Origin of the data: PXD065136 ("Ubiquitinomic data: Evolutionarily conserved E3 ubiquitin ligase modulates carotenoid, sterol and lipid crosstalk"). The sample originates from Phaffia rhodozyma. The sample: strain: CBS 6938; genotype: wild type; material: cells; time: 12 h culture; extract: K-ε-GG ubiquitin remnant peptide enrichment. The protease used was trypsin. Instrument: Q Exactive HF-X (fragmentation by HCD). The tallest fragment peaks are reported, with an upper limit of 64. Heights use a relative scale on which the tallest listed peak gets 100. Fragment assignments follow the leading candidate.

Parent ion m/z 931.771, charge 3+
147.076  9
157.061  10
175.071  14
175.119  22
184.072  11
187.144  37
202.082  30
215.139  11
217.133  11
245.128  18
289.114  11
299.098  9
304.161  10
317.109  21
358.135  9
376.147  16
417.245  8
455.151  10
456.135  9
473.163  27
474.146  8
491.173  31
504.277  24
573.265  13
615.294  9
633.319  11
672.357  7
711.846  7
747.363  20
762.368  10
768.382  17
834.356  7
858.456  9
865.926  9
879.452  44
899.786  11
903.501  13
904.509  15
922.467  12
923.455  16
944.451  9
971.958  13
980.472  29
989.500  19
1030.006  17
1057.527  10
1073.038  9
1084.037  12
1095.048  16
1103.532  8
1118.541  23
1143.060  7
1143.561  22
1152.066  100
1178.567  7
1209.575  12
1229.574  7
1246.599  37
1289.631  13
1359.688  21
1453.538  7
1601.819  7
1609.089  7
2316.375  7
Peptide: no peptide assigned
Precursor neutral mass: 2792.291 Da